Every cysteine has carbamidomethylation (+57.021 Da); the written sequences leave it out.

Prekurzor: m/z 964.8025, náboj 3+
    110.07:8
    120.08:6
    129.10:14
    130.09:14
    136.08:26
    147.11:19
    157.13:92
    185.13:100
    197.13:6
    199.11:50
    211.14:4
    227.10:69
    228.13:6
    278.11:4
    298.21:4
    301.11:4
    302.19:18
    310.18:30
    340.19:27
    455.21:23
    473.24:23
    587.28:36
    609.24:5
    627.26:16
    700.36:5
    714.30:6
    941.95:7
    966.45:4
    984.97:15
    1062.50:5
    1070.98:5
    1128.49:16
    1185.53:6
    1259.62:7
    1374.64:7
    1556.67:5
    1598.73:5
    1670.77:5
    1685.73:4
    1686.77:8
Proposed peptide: AILPELDGDSPVSSHDSSTNGLINYYK
Assignment confidence: 99%
Other possibilities: none
Molecular formula: C126H194N32O46
Calculated monoisotopic mass: 2891.3825 Da
Mass error: +1.1 ppm
Matched intensity: 89%
Bonds covered: 13 of 26
Taxon: Phaeodactylum tricornutum
Observed mass: 2891.386 Da
Peak annotations:
- H immonium, 110.07
- y1-H2O, 129.10
- y1-NH3, 130.09
- Y immonium, 136.08
- y1, 147.11
- a2, 157.13
- b2, 185.13
- PV internal, 197.13
- PE-CO internal, 199.11
- LP internal, 211.14
- PE internal, 227.10
- IN internal, 228.13
- NY internal, 278.11
- b3, 298.21
- y2, 310.18
- LPE internal, 340.19
- PELD internal, 455.21
- y3, 473.24
- y4, 587.28
- PELDGD internal, 627.26
- y5, 700.36
- y18²⁺, 984.97
- y20-NH3²⁺, 1062.50
- y20²⁺, 1070.98
- y21²⁺, 1128.49
- y11, 1259.62
- y12, 1374.64
- y14, 1598.73

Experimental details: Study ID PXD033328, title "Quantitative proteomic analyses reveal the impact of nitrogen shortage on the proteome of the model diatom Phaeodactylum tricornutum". Species sampled: Phaeodactylum tricornutum. Experimental condition: strain: Pt1 CCMP2561; material: cells; time: 7 days. The protease here was trypsin. Tandem mass spectra were obtained on Q Exactive HF by means of HCD fragmentation.